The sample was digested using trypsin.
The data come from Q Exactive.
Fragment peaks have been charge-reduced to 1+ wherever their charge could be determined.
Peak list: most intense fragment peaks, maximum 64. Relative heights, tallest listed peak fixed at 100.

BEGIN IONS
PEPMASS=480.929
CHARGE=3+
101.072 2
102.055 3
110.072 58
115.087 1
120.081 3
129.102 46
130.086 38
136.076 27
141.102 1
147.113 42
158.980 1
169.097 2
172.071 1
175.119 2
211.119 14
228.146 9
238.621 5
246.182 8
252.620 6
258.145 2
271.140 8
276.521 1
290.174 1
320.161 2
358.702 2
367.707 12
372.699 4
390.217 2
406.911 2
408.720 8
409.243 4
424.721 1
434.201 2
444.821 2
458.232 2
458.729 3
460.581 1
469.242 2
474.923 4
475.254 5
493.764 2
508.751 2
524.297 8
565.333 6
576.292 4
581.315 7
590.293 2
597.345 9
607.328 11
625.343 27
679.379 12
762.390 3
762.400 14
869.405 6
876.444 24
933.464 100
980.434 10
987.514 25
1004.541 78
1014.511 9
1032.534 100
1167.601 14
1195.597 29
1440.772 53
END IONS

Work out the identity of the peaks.
147.113 y1+ +K; 246.182 y2+ +V; 409.243 y3+ +Y; 565.333 y5+ +GV; 679.379 y6+ +N; 408.720 y7++ +H; 228.146 b2+ +AR; 524.297 b6+; 625.343 b7+ +T; 762.400 b8+ +H; 876.444 b9+ +N; 933.464 b10+ +G; 1032.534 b11+ +V; 1195.597 b12+ +Y; 129.102 y1-H2O+; 130.086 y1-NH3+; 211.119 b2-NH3+; 372.699 b8-H2O++; 458.232 b10-H2O++; 597.345 a7+; 1004.541 a11+; 1167.601 a12+; 474.923 parent-H2O+++; 475.254 parent-NH3+++; 1440.772 parent+; 141.102 internal PA-CO; 169.097 internal PA; 172.071 internal NG; 271.140 internal NGV; 320.161 internal GVY; 434.201 internal NGVY; 110.072 Imm-H; 136.076 Imm-Y

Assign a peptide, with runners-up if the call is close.
ARPAAGTHNGVYVK
How sure: very strong, 99%

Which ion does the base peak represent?
mz=1032.534; ion=b11+; description=the first 11 residues (ARPAAGTHNGV), charge 1+

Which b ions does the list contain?
b2, b6, b7, b8, b9, b10, b11 and b12.

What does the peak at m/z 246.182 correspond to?
The peak at m/z 246.182 is y2+: the last 2 residues (VK), charge 1+.

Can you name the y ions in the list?
y1, y2, y3, y5, y6 and y7.